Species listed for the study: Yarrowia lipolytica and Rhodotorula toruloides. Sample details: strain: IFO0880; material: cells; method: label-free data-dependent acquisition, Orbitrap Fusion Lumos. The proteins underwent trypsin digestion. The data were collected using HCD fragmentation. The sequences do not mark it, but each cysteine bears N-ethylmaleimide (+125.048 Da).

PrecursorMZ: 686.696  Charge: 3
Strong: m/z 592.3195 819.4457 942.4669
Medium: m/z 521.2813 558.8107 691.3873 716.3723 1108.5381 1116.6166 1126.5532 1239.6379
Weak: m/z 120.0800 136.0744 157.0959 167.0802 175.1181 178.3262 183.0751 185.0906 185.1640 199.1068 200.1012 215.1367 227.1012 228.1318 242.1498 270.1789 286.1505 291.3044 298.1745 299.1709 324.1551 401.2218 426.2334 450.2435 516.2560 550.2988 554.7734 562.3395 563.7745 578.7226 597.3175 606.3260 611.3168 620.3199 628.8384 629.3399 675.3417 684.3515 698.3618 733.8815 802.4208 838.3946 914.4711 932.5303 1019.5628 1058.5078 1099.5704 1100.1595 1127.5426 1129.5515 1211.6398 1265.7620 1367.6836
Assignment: RPFDLSPEPSIQVAAFQR
Confidence in the match: very strong, 99%
Formula: C93H144N26O27
Source protein: BY PROTMAP: gi|342319001|gb|EGU10953.1| Proteophosphoglycan ppg4 [Rhodotorula glutinis ATCC 204091] (FGENESH: predicted gene_14.145, A0A0K3CM50)
Position in protein: 153-170
Species: Rhodotorula toruloides
Neutral mass: 2057.066 Da
Stretches of unproven order: R1-D4, P7-E8, F16-Q17
Fragment assignments: b8 at 942.47; y5 at 592.32; y7 at 819.45; y6 at 691.39; b6 at 716.37; y10++ at 558.81; y4 at 521.28; b10-H2O at 1108.54; y10 at 1116.62; b10 at 1126.55; b11 at 1239.64; b12++ at 684.35; b10-H2O++ at 554.77; b11-H2O++ at 611.32; y3 at 450.24; b6-H2O at 698.36; y8 at 932.53; internal PSIQ at 426.23; y9 at 1019.56; a8 at 914.47; internal PE at 227.10; b13++ at 733.88; b4 at 516.26; internal SP at 185.09; internal SP-H2O at 167.08; b10++ at 563.77; internal QVA at 299.17; b11++ at 620.32; b12 at 1367.68; b5 at 629.34; y10-NH3++ at 550.30; y1 at 175.12; a11 at 1211.64; y7-NH3 at 802.42; b12-H2O++ at 675.34; internal LSP at 298.17; internal SP-CO at 157.10; internal IQ at 242.15; internal PE-CO at 199.11; y2-NH3 at 286.15; internal PEP at 324.16; Imm-F at 120.08; internal QV at 228.13